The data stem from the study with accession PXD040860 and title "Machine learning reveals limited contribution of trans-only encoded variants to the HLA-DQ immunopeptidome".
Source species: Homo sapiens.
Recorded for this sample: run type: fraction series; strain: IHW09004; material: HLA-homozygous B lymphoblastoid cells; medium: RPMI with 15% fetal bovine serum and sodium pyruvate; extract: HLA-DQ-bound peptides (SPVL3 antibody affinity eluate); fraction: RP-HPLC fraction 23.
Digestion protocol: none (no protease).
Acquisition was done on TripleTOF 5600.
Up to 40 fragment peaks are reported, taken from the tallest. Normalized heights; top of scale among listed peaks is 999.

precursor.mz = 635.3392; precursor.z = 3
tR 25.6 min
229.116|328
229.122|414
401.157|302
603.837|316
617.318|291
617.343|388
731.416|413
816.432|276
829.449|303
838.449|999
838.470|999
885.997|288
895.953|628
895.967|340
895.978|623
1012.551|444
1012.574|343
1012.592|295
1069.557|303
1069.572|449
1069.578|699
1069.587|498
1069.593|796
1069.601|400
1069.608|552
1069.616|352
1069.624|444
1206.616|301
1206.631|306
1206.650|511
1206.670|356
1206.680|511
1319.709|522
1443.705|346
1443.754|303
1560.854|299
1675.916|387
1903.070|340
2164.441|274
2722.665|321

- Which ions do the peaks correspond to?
  y6: 816.432
y8: 1012.551
y9: 1069.578
y10: 1206.631
y10++: 603.837
y11: 1319.709
y13++: 731.416
y14: 1560.854
y15: 1675.916
y15++: 838.449
y16++: 895.967
b2: 229.116
b16++: 885.997
y13-H2O: 1443.754
y15-H2O++: 829.449

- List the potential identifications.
  LDDVAALHGPVVRQLWD, probability 0.99

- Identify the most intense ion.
  m/z 838.449 corresponds to y15++, i.e. the last 15 residues (DVAALHGPVVRQLWD), charge 2+.